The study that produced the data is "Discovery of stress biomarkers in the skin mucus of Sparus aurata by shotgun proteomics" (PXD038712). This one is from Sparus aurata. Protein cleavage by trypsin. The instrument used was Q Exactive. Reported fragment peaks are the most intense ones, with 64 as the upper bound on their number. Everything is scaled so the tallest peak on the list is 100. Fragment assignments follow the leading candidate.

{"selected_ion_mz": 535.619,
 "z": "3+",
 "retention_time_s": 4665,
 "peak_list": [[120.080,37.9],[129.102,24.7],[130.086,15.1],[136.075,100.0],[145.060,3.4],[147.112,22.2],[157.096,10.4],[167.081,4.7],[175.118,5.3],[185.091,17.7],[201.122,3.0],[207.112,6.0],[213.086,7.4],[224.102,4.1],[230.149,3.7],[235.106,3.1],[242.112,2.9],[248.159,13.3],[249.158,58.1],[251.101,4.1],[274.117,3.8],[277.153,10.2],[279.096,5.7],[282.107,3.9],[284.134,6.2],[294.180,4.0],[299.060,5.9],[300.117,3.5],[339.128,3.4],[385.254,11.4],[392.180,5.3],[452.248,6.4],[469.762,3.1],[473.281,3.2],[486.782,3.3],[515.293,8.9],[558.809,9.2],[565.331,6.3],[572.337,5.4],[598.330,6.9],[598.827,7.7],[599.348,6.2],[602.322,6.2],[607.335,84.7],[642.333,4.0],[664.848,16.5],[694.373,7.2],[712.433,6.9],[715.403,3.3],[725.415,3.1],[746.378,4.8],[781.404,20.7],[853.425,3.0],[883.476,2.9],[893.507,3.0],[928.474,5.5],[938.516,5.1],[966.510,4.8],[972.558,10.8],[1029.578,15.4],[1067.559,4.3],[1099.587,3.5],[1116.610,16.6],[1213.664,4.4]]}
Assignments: Imm-F = 120.080, y1-H2O = 129.102, y1-NH3 = 130.086, Imm-Y = 136.075, SG internal = 145.060, y1 = 147.112, PS-CO internal = 157.096, PS-H2O internal = 167.081, PS internal = 185.091, DP internal = 213.086, PSG-H2O internal = 224.102, y2-H2O = 230.149, PSG internal = 242.112, y2 = 248.159, a2 = 249.158, YD-CO internal = 251.101, b2 = 277.153, YD internal = 279.096, DPS-H2O internal = 282.107, DPS internal = 300.117, b3 = 392.180, y8++ = 486.782, y9++ = 515.293, y10++ = 558.809, y5 = 572.337, y11-H2O++ = 598.330, y11-NH3++ = 598.827, y11++ = 607.335, PSGPFR internal = 642.333, y12++ = 664.848, y13++ = 746.378, y8 = 972.558, y9 = 1029.578, y10-NH3 = 1099.587, y10 = 1116.610, y11 = 1213.664
Proposed peptides:
- LYDPSGPFRPNLTK	confident, 99%
PTMs: none | Molecular formula: C74H113N19O21 | Explained intensity: 79% | Cleavages seen: 9 of 13 | Source protein: Tumor necrosis factor, alpha-induced protein 8-like 2b (TNFAIP8L2, A0A671VGQ1) | Protein positions: 204-217 | Protein's organism: Sparus aurata | Order not shown by the fragments: P7-R9, P10-L12